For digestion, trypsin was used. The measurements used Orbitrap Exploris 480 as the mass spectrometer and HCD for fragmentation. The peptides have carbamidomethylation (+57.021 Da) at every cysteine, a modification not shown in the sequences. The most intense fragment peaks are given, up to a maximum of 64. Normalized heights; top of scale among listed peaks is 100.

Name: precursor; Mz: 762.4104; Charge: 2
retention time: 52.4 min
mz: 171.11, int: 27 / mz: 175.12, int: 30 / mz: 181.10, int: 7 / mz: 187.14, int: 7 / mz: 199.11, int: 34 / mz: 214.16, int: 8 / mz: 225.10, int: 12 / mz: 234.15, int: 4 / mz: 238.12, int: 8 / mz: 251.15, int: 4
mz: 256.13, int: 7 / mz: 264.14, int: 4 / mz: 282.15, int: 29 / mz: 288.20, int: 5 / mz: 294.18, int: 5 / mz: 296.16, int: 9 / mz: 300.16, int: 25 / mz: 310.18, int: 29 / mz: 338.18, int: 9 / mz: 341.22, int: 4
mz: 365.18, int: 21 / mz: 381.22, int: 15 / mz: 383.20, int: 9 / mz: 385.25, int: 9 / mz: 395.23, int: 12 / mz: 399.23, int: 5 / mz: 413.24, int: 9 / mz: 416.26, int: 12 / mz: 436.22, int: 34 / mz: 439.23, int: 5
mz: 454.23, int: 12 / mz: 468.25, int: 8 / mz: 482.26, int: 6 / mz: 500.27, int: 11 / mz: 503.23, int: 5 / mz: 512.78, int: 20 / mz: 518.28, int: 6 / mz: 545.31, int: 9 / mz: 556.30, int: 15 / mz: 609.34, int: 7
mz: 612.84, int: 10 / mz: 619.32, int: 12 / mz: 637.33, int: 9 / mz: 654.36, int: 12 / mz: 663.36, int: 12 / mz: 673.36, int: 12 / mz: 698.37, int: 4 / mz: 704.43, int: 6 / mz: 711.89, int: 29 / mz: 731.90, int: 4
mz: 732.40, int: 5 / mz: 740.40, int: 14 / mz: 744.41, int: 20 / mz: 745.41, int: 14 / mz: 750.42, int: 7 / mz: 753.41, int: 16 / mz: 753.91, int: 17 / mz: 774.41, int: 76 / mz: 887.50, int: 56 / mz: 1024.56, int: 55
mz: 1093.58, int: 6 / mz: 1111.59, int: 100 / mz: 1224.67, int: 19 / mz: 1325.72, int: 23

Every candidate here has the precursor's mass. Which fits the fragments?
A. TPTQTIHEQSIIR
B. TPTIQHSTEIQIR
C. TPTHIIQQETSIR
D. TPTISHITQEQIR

Answer: D
A count of matched b and y ions gives 10 for A, 14 for B, 9 for C and 22 for D.

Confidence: 99%
Peak assignments:
171.11 a2
175.12 y1
181.10 b2-H2O
199.11 b2
225.10 internal-SH
251.15 internal-HI
282.15 b3-H2O
288.20 y2
300.16 b3
338.18 internal-ISH
385.25 a4
395.23 b4-H2O
413.24 b4
416.26 y3
439.23 internal-TISH
482.26 b5-H2O
500.27 b5
512.78 y8++
545.31 y4
556.30 y9++
609.34 a6
612.84 y10++
619.32 b6-H2O
637.33 b6
654.36 y11-H2O++
663.36 y11++
673.36 y5
711.89 y12++
732.40 b7-H2O
750.42 b7
753.41 precursor-H2O++
753.91 precursor-H2O++ isotope
774.41 y6
887.50 y7
1024.56 y8
1093.58 y9-H2O
1111.59 y9
1224.67 y10
1325.72 y11